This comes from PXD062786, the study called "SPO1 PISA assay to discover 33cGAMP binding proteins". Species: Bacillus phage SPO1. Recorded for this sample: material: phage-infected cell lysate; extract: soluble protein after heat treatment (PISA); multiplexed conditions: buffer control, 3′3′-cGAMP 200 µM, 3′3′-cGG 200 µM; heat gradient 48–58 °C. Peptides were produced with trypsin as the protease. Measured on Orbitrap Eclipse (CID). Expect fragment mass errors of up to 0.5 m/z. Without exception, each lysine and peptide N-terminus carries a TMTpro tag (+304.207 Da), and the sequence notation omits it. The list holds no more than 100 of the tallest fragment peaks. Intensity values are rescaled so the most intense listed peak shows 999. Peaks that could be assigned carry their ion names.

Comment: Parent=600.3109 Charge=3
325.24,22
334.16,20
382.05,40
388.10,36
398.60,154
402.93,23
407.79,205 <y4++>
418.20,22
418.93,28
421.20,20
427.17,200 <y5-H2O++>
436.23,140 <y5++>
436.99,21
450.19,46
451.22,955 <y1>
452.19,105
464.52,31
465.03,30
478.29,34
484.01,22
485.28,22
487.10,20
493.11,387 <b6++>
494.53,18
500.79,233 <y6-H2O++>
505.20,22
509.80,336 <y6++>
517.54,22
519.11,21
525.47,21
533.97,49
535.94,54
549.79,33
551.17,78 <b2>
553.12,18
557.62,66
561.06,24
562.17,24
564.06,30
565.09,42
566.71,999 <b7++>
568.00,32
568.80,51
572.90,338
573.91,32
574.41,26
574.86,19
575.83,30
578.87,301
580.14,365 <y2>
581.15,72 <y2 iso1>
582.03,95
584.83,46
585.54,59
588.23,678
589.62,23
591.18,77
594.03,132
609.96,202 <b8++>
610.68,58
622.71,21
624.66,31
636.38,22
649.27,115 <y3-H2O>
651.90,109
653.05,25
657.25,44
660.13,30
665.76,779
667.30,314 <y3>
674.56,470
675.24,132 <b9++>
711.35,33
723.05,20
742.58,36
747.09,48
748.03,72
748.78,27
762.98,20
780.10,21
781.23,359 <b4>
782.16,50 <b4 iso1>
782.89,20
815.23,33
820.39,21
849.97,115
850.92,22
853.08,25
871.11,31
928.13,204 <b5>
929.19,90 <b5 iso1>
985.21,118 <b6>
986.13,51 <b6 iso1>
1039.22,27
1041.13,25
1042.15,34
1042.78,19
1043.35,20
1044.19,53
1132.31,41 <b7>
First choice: M[+15.9949]VTEFGM[+15.9949]SEK - near certain, 99%
Mods: oxidation on M1 and oxidation on M7 | Formula: C65[13C]14H129N13[15N]4O25S2 | Calculated monoisotopic mass: 1797.9138 Da | Error: -1.6 ppm | Explained intensity: 51% | Backbone bonds with an ion: 7 of 9 | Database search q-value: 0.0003 | Neutral mass: 1797.911 Da